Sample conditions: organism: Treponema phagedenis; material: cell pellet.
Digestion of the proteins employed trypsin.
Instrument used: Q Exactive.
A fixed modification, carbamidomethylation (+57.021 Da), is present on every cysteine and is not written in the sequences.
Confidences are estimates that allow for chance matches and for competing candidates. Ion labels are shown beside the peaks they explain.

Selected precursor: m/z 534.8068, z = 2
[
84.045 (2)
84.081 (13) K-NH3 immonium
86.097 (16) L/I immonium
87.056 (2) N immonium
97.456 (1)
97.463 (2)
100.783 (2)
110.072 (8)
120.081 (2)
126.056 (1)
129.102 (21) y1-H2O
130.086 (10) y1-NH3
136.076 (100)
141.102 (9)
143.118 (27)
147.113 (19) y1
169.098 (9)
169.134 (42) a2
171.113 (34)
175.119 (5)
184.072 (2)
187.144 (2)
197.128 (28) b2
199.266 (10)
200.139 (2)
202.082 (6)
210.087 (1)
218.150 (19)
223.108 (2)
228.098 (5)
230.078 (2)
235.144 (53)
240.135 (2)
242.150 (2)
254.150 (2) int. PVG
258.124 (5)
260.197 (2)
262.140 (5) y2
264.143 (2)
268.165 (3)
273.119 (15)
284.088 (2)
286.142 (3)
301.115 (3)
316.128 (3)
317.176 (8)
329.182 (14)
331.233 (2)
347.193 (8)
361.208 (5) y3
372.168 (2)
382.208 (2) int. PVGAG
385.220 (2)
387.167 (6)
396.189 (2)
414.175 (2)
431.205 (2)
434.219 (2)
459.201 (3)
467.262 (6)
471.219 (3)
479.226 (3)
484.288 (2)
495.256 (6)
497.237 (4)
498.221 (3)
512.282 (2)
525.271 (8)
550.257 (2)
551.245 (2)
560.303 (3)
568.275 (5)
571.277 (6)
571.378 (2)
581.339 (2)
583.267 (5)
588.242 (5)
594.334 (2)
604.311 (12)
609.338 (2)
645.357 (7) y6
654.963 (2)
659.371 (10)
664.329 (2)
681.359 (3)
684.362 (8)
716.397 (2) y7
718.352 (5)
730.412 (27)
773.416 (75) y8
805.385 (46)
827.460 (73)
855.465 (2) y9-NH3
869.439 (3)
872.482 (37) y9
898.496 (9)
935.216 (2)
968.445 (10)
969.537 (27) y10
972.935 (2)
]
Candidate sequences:
- VPVGAGNIVDK | 0.99
Bonds covered: 8 of 10
From protein: IMP dehydrogenase (FUT82_03890, A0A0B7H1R5)
Stretches of unproven order: G6-I8
Likely co-fragmented peptide: VYSNAWEAK, 2+, precursor 534.26. Ions: 218.150 [y2]; 347.193 [y3]; 604.311 [y5]; 718.352 [y6]; 805.385 [y7]; 968.445 [y8]